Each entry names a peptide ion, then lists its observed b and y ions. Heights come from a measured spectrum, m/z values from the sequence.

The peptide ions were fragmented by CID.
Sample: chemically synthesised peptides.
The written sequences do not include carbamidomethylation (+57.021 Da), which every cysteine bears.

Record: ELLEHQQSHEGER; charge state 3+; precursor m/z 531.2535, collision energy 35
175.119;5 y1,
243.134;14 b2,
245.616;1 y4²⁺,
304.162;1 y2,
314.146;8 y5²⁺,
356.218;2 b3,
357.662;9 y6²⁺,
361.183;11 y3,
375.693;1 b6²⁺,
421.691;5 y7²⁺,
439.722;1 b7²⁺,
483.238;1 b8²⁺,
485.720;17 y8²⁺,
490.226;20 y4,
551.767;2 b9²⁺,
554.250;60 y9²⁺,
616.289;4 b10²⁺,
618.771;51 y10²⁺,
622.320;3 b5,
627.284;8 y5,
644.799;1 b11²⁺,
675.313;100 y11²⁺,
709.321;9 b12²⁺,
714.317;7 y6,
731.855;2 y12²⁺,
750.378;1 b6,
842.375;2 y7,
878.437;1 b7,
965.469;1 b8,
970.434;1 y8,
1102.528;1 b9,
1107.493;1 y9

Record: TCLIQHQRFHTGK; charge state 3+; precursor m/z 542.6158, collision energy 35
153.095;1 y3²⁺,
204.134;1 y2,
262.086;13 b2,
295.158;1 y5²⁺,
305.182;3 y3,
373.209;2 y6²⁺,
375.170;8 b3,
377.189;1 b6²⁺,
437.238;5 y7²⁺,
441.219;2 b7²⁺,
442.241;7 y4,
488.254;8 b4,
505.768;8 y8²⁺,
519.269;8 b8²⁺,
569.797;10 y9²⁺,
589.309;2 y5,
592.803;1 b9²⁺,
616.312;2 b5,
626.339;37 y10²⁺,
661.333;10 b10²⁺,
682.881;100 y11²⁺,
711.857;2 b11²⁺,
740.367;13 b12²⁺,
745.410;2 y6,
753.371;3 b6,
762.896;6 y12²⁺,
873.469;3 y7,
881.430;1 b7,
1010.528;1 y8,
1037.531;1 b8,
1138.586;1 y9,
1184.599;1 b9,
1251.671;1 y10

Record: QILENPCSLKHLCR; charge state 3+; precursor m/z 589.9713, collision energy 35
168.078;1 y2²⁺,
175.119;2 y1,
242.150;4 b2,
293.150;10 y4²⁺,
335.150;3 y2,
355.234;2 b3,
357.197;8 y5²⁺,
413.739;2 y6²⁺,
448.234;7 y3,
457.255;3 y7²⁺,
484.277;1 b4,
537.271;4 y8²⁺,
585.293;37 y4,
585.797;37 y9²⁺,
592.311;1 b10²⁺,
598.320;1 b5,
642.819;91 y10²⁺,
695.372;1 b6,
707.340;62 y11²⁺,
713.388;4 y5,
717.382;1 b12²⁺,
763.882;100 y12²⁺,
797.397;1 b13²⁺,
820.424;4 y13²⁺,
826.472;2 y6,
855.403;1 b7,
913.504;3 y7,
942.435;1 b8,
1055.519;1 b9,
1073.534;1 y8,
1170.587;1 y9,
1183.614;1 b10,
1284.630;1 y10

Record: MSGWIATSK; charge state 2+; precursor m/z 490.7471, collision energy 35
147.113;1 y1,
219.080;23 b2,
234.145;4 y2,
260.160;1 y5²⁺,
276.101;4 b3,
335.193;12 y3,
353.200;1 y6²⁺,
381.711;2 y7²⁺,
406.230;23 y4,
425.227;3 y8²⁺,
462.181;19 b4,
519.314;41 y5,
575.265;9 b5,
646.302;6 b6,
705.393;14 y6,
747.349;1 b7,
762.414;100 y7,
834.381;1 b8,
849.446;71 y8

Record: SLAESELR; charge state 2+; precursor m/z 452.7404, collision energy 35
175.119;2 y1,
201.123;34 b2,
272.160;10 b3,
288.203;5 y2,
352.682;6 y6²⁺,
401.203;10 b4,
409.224;2 y7²⁺,
417.246;4 y3,
488.235;2 b5,
504.278;18 y4,
617.278;2 b6,
633.320;21 y5,
704.357;100 y6,
730.362;2 b7,
817.441;1 y7

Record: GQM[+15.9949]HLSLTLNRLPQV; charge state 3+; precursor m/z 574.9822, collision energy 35
186.087;1 b2,
246.145;1 y2,
292.136;1 b5²⁺,
306.695;1 y5²⁺,
333.123;1 b3,
335.652;1 b6²⁺,
343.198;24 y3,
363.716;1 y6²⁺,
392.195;1 b7²⁺,
420.259;2 y7²⁺,
442.718;3 b8²⁺,
456.282;3 y4,
470.182;1 b4,
470.782;2 y8²⁺,
499.260;7 b9²⁺,
556.282;2 b10²⁺,
583.266;1 b5,
612.383;2 y5,
627.382;1 y11²⁺,
634.332;9 b11²⁺,
670.298;1 b6,
690.874;100 b12²⁺,
726.426;8 y6,
769.430;1 y13²⁺,
783.382;1 b7,
803.430;27 b14²⁺,
833.459;1 y14²⁺,
839.510;1 y7,
884.429;1 b8,
940.557;1 y8,
997.514;1 b9,
1053.641;1 y9,
1111.556;1 b10,
1477.794;1 b13

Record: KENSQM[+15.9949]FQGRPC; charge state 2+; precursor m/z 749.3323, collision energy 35
258.145;5 b2,
276.101;63 y2,
372.188;5 b3,
432.202;16 y3,
441.195;8 b7²⁺,
456.197;3 y7²⁺,
459.220;5 b4,
489.224;100 y4,
505.224;3 b8²⁺,
520.226;2 y8²⁺,
563.742;2 y9²⁺,
587.278;15 b5,
611.785;47 b10²⁺,
617.282;49 y5,
620.763;6 y10²⁺,
660.312;30 b11²⁺,
685.285;16 y11²⁺,
734.314;15 b6,
764.351;68 y6,
881.382;18 b7,
911.386;43 y7,
1009.441;30 b8,
1039.445;17 y8,
1066.462;8 b9,
1126.477;29 y9,
1222.563;50 b10,
1240.520;38 y10,
1319.616;3 b11,
1369.562;28 y11

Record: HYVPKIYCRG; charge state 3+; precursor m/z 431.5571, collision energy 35
151.068;1 b2²⁺,
200.603;1 b3²⁺,
232.140;2 y2,
249.129;11 b4²⁺,
278.121;3 y4²⁺,
301.130;16 b2,
313.176;9 b5²⁺,
334.663;26 y5²⁺,
369.719;32 b6²⁺,
392.171;29 y3,
398.710;5 y6²⁺,
400.198;31 b3,
447.237;29 y7²⁺,
451.250;2 b7²⁺,
496.771;32 y8²⁺,
497.251;32 b4,
531.266;2 b8²⁺,
555.234;100 y4,
578.303;37 y9²⁺,
609.316;2 b9²⁺,
625.346;18 b5,
668.318;27 y5,
738.430;1 b6,
796.413;1 y6,
893.466;2 y7,
901.493;1 b7